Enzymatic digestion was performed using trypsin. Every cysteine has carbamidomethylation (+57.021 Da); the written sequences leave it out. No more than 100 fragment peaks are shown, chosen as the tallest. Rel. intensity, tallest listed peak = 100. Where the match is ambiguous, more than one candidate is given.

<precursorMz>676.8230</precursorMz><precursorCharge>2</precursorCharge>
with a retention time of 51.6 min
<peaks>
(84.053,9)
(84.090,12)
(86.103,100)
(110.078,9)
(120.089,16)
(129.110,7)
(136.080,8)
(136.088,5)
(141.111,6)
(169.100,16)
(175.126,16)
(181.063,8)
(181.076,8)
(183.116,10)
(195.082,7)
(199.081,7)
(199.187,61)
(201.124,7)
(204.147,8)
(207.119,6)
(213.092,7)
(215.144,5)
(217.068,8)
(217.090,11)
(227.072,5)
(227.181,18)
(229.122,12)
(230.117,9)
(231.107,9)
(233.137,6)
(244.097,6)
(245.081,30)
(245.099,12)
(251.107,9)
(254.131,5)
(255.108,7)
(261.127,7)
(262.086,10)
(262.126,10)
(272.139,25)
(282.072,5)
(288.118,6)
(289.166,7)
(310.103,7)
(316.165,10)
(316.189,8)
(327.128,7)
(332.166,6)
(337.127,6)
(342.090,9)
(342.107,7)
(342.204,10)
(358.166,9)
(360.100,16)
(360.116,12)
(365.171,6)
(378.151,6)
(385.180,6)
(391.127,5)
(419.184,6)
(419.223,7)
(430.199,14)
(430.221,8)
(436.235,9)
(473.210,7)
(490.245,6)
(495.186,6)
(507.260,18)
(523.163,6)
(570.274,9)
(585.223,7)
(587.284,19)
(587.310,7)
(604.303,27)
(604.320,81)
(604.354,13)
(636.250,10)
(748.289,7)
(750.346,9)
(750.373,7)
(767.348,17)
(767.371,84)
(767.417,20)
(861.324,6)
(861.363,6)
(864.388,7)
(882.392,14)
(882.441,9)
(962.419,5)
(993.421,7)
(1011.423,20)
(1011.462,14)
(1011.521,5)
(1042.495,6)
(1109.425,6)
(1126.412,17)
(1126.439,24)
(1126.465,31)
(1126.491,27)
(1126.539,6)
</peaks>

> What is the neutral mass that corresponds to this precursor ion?
By the relation M = (m/z − 1.00728) × 2, M is 1351.631 Da.

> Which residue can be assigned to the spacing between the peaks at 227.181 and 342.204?
The spacing comes out at 115.023. That corresponds to aspartate (D), residue mass 115.027.

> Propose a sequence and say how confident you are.
LLDEDYPAFNR, 0.99

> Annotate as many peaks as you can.
175.126 [y1]; 199.187 [a2]; 227.181 [b2]; 272.139 [y2-17]; 289.166 [y2]; 316.165 [int PAF]; 332.166 [int YPA]; 342.090 [int DED-18]; 342.204 [b3]; 358.166 [int LDE]; 360.100 [int DED]; 419.223 [y3-17]; 436.235 [y3]; 490.245 [y4-17]; 507.260 [y4]; 523.163 [int DEDY]; 587.284 [y5-17]; 604.320 [y5]; 750.346 [y6-17]; 767.371 [y6]; 864.388 [y7-18]; 882.392 [y7]; 993.421 [y8-18]; 1011.462 [y8]; 1109.425 [y9-17]; 1126.491 [y9]

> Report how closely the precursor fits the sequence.
The calculated m/z comes out at 676.8277, for an error of -6.9 ppm.

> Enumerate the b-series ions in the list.
b2 and b3.

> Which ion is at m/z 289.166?
For m/z 289.166, the assignment is y2: the last 2 residues (NR), charge 1+.

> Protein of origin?
Lytic murein transglycosylase (BB432_02985, A0AAX0RI52, Helicobacter pylori), residues 198 to 208 (not unique: other genes encoding it, 25).